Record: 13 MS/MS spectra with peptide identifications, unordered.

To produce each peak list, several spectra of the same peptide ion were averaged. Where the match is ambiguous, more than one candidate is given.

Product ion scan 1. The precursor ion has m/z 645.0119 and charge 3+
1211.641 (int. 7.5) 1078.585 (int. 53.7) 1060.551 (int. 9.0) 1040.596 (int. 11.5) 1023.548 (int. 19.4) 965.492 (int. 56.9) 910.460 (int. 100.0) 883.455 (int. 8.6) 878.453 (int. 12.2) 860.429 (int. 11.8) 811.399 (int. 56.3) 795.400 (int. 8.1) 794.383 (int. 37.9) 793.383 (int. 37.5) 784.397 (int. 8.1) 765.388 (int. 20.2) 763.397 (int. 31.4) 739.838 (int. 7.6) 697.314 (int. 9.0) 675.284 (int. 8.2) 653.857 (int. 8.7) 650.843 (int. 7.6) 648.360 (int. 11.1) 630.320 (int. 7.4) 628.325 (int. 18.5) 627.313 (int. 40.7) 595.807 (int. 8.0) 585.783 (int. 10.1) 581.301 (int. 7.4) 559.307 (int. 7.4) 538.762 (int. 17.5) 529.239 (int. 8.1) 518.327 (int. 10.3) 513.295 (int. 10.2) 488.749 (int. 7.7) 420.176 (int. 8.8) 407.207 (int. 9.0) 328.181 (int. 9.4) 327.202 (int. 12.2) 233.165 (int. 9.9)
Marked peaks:
| m/z | ion |
|---|---|
| 648.360 | y6 |
| 763.397 | y7 |
| 653.857 | y12++ |
| 860.429 | y17++ |
| 627.313 | b7 |
| 811.399 | b9 |
| 910.460 | b10 |
| 1023.548 | b11 |
| 765.388 | b15++ |
| 793.383 | b9-H2O |
| 794.383 | b9-NH3 |
| 628.325 | b7 isotope |
First choice: RGGAGLDPSVIFDMISVAK [highly likely]
Bond coverage: 8 of 18; Residues the ladder does not order: R1-G2, G3-D7, P8-S9, M14-I15, S16-K19

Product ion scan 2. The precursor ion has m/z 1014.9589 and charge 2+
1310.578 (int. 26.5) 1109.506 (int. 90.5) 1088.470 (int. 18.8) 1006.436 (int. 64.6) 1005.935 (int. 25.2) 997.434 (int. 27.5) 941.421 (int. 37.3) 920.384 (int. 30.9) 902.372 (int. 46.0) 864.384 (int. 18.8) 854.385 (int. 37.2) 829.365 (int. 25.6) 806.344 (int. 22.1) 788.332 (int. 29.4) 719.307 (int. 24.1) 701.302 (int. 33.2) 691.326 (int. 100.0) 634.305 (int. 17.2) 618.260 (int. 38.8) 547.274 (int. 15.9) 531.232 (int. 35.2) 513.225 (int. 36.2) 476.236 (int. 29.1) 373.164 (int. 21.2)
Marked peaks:
| m/z | ion |
|---|---|
| 476.236 | y4 |
| 547.274 | y5 |
| 634.305 | y6 |
| 691.326 | y7 |
| 854.385 | y8 |
| 941.421 | y9 |
| 1109.506 | y11 |
| 1310.578 | y13 |
| 864.384 | y18++ |
| 373.164 | b4 |
| 531.232 | b6 |
| 618.260 | b7 |
| 719.307 | b8 |
| 806.344 | b9 |
| 920.384 | b10 |
| 1088.470 | b12 |
| 513.225 | b6-H2O |
| 701.302 | b8-H2O |
| 788.332 | b9-H2O |
| 902.372 | b10-H2O |
| 1005.935 | prec-H2O++ |
| 1006.436 | prec-NH3++ |
First choice: SDVASASTSNPASYGSANSQK [almost certain]
Bond coverage: 13 of 20; Residues the ladder does not order: S1-V3, S5-A6, P11-A12, N18-K21

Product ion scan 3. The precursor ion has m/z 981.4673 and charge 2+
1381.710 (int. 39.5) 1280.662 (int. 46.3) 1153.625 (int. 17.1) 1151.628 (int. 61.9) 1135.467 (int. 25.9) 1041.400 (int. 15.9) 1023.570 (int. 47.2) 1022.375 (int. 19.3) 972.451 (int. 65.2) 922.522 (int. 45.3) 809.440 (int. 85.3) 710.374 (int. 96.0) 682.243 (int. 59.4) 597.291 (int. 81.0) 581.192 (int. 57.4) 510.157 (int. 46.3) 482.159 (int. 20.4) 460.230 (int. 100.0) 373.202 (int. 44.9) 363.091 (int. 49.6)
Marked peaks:
| m/z | ion |
|---|---|
| 373.202 | y3 |
| 460.230 | y4 |
| 597.291 | y5 |
| 710.374 | y6 |
| 809.440 | y7 |
| 922.522 | y8 |
| 1023.570 | y9 |
| 1151.628 | y10 |
| 1280.662 | y11 |
| 1381.710 | y12 |
| 363.091 | b3 |
| 510.157 | b4 |
| 581.192 | b5 |
| 682.243 | b6 |
| 1022.375 | b9-H2O |
| 1135.467 | b10-H2O |
| 482.159 | a4 |
| 972.451 | prec-H2O++ |
First choice: SC[+57.0215]DFATEQTLVLHSPEK [almost certain]
Bond coverage: 12 of 16; Residues the ladder does not order: S1-D3, P15-K17

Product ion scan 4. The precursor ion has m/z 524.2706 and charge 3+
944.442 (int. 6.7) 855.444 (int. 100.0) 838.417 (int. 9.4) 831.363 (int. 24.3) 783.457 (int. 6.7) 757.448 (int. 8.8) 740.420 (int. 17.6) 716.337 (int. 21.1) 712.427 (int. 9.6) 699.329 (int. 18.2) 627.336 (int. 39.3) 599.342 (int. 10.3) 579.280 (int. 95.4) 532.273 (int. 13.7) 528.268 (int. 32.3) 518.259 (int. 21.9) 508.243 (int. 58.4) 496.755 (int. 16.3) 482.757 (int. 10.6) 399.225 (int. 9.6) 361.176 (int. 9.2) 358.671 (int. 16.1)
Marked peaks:
| m/z | ion |
|---|---|
| 361.176 | y3 |
| 508.243 | y4 |
| 579.280 | y5 |
| 716.337 | y6 |
| 358.671 | y6++ |
| 831.363 | y7 |
| 944.442 | y8 |
| 399.225 | b3 |
| 528.268 | b4 |
| 627.336 | b5 |
| 740.420 | b6 |
| 855.444 | b7 |
| 496.755 | b8++ |
| 532.273 | b9++ |
| 838.417 | b7-NH3 |
| 599.342 | a5 |
| 712.427 | a6 |
| 518.259 | prec-H2O+++ |
First choice: RIEEVLDHAFEGR [almost certain]
Bond coverage: 8 of 12; Residues the ladder does not order: R1-E3, E11-R13

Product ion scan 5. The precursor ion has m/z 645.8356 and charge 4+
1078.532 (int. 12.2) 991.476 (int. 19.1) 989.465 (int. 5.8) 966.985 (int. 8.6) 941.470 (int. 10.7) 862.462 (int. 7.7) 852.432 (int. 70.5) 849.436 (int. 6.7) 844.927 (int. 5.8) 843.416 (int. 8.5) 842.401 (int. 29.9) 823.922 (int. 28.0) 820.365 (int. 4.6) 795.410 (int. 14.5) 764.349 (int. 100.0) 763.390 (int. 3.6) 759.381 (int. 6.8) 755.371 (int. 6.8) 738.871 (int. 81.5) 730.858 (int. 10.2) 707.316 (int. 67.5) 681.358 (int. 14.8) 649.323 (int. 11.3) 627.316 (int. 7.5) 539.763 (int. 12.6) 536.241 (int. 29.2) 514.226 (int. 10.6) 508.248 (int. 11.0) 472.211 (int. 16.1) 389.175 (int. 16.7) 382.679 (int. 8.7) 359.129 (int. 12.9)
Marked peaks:
| m/z | ion |
|---|---|
| 514.226 | y4 |
| 627.316 | y5 |
| 755.371 | y6 |
| 842.401 | y7 |
| 941.470 | y8 |
| 1078.532 | y9 |
| 539.763 | y9++ |
| 681.358 | y12++ |
| 738.871 | y13++ |
| 795.410 | y14++ |
| 823.922 | y15++ |
| 852.432 | y16++ |
| 389.175 | b4 |
| 536.241 | b5 |
| 649.323 | b6 |
| 764.349 | b7 |
| 991.476 | b10 |
| 843.416 | y16-H2O++ |
| 508.248 | a5 |
First choice: PYGAFIDIGGIN[+0.9840]GLLHVSQISHDR [almost certain]
Bond coverage: 15 of 23; Residues the ladder does not order: P1-A4, G13-L15, S21-R24

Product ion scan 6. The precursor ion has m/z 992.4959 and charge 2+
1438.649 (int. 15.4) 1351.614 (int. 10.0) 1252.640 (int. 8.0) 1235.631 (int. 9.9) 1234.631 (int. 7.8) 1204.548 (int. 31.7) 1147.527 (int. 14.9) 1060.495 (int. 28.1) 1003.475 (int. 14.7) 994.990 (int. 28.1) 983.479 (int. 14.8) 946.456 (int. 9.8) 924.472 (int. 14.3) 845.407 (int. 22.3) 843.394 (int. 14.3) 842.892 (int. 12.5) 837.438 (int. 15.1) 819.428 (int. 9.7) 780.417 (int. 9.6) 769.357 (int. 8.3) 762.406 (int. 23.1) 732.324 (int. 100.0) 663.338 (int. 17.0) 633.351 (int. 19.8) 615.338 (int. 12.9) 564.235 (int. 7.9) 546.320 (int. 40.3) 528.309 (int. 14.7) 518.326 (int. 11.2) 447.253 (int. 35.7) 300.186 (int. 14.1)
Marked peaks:
| m/z | ion |
|---|---|
| 564.235 | y4 |
| 732.324 | y6 |
| 845.407 | y7 |
| 946.456 | y8 |
| 1003.475 | y9 |
| 1060.495 | y10 |
| 1147.527 | y11 |
| 1204.548 | y12 |
| 1351.614 | y13 |
| 1438.649 | y14 |
| 769.357 | y15++ |
| 842.892 | y16++ |
| 300.186 | b3 |
| 447.253 | b4 |
| 546.320 | b5 |
| 633.351 | b6 |
| 780.417 | b7 |
| 837.438 | b8 |
| 924.472 | b9 |
| 1252.640 | b13 |
| 528.309 | b5-H2O |
| 615.338 | b6-H2O |
| 762.406 | b7-H2O |
| 819.428 | b8-H2O |
| 1234.631 | b13-H2O |
| 518.326 | a5 |
| 983.479 | prec-H2O++ |
| 843.394 | y16++ isotope |
| 1235.631 | b13-H2O isotope |
First choice: SVIFVSFGSGGTLPAEEMR [almost certain]
Bond coverage: 12 of 18; Residues the ladder does not order: S1-I3, P14-A15, E16-R19

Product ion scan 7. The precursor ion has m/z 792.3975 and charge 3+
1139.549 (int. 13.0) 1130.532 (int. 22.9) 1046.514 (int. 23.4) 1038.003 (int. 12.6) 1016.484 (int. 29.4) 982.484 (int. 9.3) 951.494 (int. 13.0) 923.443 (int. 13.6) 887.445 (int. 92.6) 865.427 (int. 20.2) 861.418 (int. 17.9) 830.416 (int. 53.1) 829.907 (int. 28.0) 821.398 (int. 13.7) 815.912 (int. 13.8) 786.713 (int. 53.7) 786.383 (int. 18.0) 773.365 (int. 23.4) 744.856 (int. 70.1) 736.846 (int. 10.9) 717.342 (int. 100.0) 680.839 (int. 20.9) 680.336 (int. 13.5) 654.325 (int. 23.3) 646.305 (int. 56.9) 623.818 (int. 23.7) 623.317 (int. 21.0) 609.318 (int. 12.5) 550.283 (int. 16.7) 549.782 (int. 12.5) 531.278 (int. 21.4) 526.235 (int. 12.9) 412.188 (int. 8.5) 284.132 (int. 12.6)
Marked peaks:
| m/z | ion |
|---|---|
| 531.278 | y4 |
| 646.305 | y5 |
| 717.342 | y6 |
| 830.416 | y7 |
| 887.445 | y8 |
| 1016.484 | y9 |
| 1130.532 | y10 |
| 861.418 | y15++ |
| 982.484 | y17++ |
| 1046.514 | y18++ |
| 1139.549 | y19++ |
| 284.132 | b2 |
| 412.188 | b3 |
| 526.235 | b4 |
| 654.325 | b5 |
| 951.494 | b8 |
| 549.782 | b9++ |
| 623.317 | b10++ |
| 680.336 | b11++ |
| 744.856 | b12++ |
| 773.365 | b13++ |
| 829.907 | b14++ |
| 865.427 | b15++ |
| 1038.003 | y18-NH3++ |
| 821.398 | b14-NH3++ |
| 786.383 | prec-H2O+++ |
| 786.713 | prec-NH3+++ |
| 550.283 | b9++ isotope |
| 623.818 | b10++ isotope |
| 680.839 | b11++ isotope |
First choice: PWQNKPLSFFNEGLADELNR [almost certain]
Bond coverage: 14 of 19; Residues the ladder does not order: P6-S8, E17-R20

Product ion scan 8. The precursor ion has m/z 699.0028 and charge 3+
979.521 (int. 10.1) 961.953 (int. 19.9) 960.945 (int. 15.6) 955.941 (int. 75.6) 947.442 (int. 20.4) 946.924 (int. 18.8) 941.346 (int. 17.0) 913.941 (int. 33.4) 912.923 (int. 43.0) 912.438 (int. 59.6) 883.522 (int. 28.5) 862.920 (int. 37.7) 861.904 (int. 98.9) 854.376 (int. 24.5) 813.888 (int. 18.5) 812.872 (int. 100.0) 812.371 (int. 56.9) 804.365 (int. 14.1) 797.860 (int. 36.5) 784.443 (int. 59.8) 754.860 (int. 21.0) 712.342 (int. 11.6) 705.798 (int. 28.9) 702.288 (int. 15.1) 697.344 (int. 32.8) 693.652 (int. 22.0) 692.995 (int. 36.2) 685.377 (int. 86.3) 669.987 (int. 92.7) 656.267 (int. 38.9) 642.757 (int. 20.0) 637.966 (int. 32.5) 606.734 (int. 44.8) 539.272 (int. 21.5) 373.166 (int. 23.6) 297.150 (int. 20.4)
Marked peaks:
| m/z | ion |
|---|---|
| 685.377 | y6 |
| 784.443 | y7 |
| 883.522 | y8 |
| 697.344 | y13++ |
| 754.860 | y14++ |
| 812.371 | y15++ |
| 861.904 | y16++ |
| 912.438 | y17++ |
| 955.941 | y18++ |
| 669.987 | y19+++ |
| 373.166 | b4 |
| 702.288 | b7 |
| 606.734 | b12++ |
| 656.267 | b13++ |
| 705.798 | b14++ |
| 947.442 | y18-NH3++ |
| 692.995 | prec-H2O+++ |
| 297.150 | PAQ internal |
| 539.272 | PAQLE internal |
| 812.872 | y15++ isotope |
First choice: SPSTVDDSGNDHVVPAQLEK [highly likely]
Bond coverage: 10 of 19; Residues the ladder does not order: S8-H12, P15-K20

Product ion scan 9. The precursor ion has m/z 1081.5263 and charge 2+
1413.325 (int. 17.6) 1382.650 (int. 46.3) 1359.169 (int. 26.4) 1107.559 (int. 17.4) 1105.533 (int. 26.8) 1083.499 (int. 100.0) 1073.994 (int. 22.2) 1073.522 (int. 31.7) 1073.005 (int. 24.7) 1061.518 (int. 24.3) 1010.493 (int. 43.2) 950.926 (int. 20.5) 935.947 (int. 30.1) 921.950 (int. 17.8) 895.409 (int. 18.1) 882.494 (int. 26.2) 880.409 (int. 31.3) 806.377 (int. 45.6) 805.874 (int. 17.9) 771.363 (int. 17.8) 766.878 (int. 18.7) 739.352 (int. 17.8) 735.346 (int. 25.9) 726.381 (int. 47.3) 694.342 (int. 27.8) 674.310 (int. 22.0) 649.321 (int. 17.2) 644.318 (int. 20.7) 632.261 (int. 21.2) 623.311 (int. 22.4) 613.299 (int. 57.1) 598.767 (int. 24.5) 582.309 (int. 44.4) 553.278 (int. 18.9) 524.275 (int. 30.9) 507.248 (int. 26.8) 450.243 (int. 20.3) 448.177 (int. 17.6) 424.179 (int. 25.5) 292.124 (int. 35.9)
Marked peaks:
| m/z | ion |
|---|---|
| 450.243 | y3 |
| 613.299 | y4 |
| 726.381 | y5 |
| 1105.533 | y9 |
| 553.278 | y9++ |
| 805.874 | y14++ |
| 935.947 | y16++ |
| 292.124 | b3 |
| 623.311 | b6 |
| 694.342 | b7 |
| 1073.005 | prec-NH3++ |
| 448.177 | EFGN internal |
| 1073.522 | prec-NH3++ isotope |
First choice: SGFLFAASEFGNHALYQFR [highly likely]
Bond coverage: 8 of 18; Residues the ladder does not order: S1-F3, L4-F5, S8-F10, G11-A14, Q17-R19

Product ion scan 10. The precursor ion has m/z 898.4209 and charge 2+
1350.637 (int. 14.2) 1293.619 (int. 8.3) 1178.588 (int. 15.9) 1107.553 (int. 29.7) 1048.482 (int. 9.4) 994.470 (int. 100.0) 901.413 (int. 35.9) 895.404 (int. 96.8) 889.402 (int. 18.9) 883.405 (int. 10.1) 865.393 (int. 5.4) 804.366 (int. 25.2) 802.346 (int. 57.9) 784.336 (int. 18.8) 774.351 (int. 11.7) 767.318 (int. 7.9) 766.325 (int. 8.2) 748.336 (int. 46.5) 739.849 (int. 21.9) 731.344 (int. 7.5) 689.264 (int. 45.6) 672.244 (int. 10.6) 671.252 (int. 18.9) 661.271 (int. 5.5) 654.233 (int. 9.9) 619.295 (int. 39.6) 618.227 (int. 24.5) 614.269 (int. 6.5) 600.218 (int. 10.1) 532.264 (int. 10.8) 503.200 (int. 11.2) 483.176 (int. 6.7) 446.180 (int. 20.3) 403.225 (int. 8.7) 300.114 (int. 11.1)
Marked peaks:
| m/z | ion |
|---|---|
| 403.225 | y3 |
| 532.264 | y4 |
| 619.295 | y5 |
| 748.336 | y6 |
| 895.404 | y7 |
| 994.470 | y8 |
| 1107.553 | y9 |
| 1178.588 | y10 |
| 1293.619 | y11 |
| 1350.637 | y12 |
| 739.849 | y13++ |
| 804.366 | y14++ |
| 446.180 | b4 |
| 503.200 | b5 |
| 618.227 | b6 |
| 689.264 | b7 |
| 802.346 | b8 |
| 901.413 | b9 |
| 1048.482 | b10 |
| 300.114 | b3-H2O |
| 600.218 | b6-H2O |
| 671.252 | b7-H2O |
| 672.244 | b7-NH3 |
| 784.336 | b8-H2O |
| 883.405 | b9-H2O |
| 661.271 | a7 |
| 774.351 | a8 |
| 889.402 | prec-H2O++ |
First choice: STEQGDAIVFESELDR [almost certain]
Bond coverage: 12 of 15; Residues the ladder does not order: S1-T2, L14-R16

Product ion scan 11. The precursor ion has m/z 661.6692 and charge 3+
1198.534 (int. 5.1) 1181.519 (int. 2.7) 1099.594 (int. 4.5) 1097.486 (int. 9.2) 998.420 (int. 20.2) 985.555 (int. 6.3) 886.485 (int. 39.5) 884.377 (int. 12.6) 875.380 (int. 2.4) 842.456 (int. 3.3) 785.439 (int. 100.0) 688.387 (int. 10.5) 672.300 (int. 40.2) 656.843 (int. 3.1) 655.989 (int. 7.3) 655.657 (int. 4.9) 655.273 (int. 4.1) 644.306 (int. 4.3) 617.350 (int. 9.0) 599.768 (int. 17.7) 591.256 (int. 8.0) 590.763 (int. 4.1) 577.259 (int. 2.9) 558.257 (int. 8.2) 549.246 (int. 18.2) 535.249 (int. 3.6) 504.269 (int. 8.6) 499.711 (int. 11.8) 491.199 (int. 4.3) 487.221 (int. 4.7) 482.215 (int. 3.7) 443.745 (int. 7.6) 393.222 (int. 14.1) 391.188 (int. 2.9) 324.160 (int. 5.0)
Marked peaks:
| m/z | ion |
|---|---|
| 391.188 | y3 |
| 504.269 | y4 |
| 617.350 | y5 |
| 688.387 | y6 |
| 785.439 | y7 |
| 393.222 | y7++ |
| 886.485 | y8 |
| 443.745 | y8++ |
| 985.555 | y9 |
| 1099.594 | y10 |
| 324.160 | b3 |
| 487.221 | b4 |
| 558.257 | b5 |
| 672.300 | b6 |
| 884.377 | b8 |
| 998.420 | b9 |
| 499.711 | b9++ |
| 1097.486 | b10 |
| 549.246 | b10++ |
| 1198.534 | b11 |
| 599.768 | b11++ |
| 655.273 | b6-NH3 |
| 491.199 | b9-NH3++ |
| 1181.519 | b11-NH3 |
| 590.763 | b11-H2O++ |
| 591.256 | b11-NH3++ |
| 644.306 | a6 |
| 655.657 | prec-H2O+++ |
| 655.989 | prec-NH3+++ |
First choice: SHVYANPDNVTPAIIESR [almost certain]
Bond coverage: 12 of 17; Residues the ladder does not order: S1-V3, P7-D8, E16-R18

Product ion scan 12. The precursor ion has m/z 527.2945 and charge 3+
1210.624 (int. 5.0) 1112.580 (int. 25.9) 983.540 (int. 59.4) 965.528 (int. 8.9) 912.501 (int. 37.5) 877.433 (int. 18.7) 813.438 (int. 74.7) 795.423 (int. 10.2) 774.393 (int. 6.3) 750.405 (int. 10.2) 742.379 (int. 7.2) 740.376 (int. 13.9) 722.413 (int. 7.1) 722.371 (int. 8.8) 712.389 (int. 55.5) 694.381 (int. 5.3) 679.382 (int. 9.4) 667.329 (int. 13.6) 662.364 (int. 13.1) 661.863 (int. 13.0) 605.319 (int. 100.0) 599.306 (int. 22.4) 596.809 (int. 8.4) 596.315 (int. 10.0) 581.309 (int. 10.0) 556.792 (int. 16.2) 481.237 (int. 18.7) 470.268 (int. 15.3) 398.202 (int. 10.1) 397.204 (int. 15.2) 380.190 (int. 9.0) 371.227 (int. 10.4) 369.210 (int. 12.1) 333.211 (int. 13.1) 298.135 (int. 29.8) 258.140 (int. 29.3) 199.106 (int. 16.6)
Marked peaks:
| m/z | ion |
|---|---|
| 333.211 | y3 |
| 470.268 | y4 |
| 599.306 | y5 |
| 712.389 | y6 |
| 813.438 | y7 |
| 912.501 | y8 |
| 983.540 | y9 |
| 1112.580 | y10 |
| 556.792 | y10++ |
| 605.319 | y11++ |
| 661.863 | y12++ |
| 258.140 | b3 |
| 371.227 | b4 |
| 694.381 | y6-H2O |
| 795.423 | y7-H2O |
| 965.528 | y9-H2O |
| 596.315 | y11-H2O++ |
| 596.809 | y11-NH3++ |
| 298.135 | PEA internal |
| 380.190 | LEH internal |
| 397.204 | PEAV internal |
| 481.237 | TLEH internal |
| 662.364 | y12++ isotope |
First choice: SGIIPEAVTLEHVSK [almost certain]
Bond coverage: 10 of 14; Residues the ladder does not order: S1-I3, V13-K15

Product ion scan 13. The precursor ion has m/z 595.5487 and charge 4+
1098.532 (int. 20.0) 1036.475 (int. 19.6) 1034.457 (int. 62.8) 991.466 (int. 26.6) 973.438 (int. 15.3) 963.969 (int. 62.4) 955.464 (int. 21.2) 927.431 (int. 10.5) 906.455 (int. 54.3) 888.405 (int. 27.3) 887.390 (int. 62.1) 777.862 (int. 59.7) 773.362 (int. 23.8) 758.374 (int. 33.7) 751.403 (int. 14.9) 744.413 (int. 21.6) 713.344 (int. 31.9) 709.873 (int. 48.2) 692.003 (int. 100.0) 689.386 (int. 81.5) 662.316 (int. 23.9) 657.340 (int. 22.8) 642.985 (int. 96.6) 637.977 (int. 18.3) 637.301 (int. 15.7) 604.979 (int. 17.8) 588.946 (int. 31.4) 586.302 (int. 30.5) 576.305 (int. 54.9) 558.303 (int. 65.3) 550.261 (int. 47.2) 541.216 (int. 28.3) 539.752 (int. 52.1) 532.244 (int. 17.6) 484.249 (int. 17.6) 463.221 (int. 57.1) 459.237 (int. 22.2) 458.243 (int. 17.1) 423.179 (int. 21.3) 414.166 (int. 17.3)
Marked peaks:
| m/z | ion |
|---|---|
| 751.403 | y6 |
| 484.249 | y8++ |
| 709.873 | y12++ |
| 906.455 | y16++ |
| 963.969 | y17++ |
| 642.985 | y17+++ |
| 692.003 | y18+++ |
| 539.752 | y9-NH3++ |
| 955.464 | y17-NH3++ |
| 927.431 | b17-H2O++ |
First choice: TGFFDAANHPLLQDTSRPTYK [highly likely]
Bond coverage: 6 of 20; Residues the ladder does not order: T1-F3, A6-H9, P10-Q13, D14-T15, S16-K21

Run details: Sample origin: Zea mays. Which fragmentation method? CID.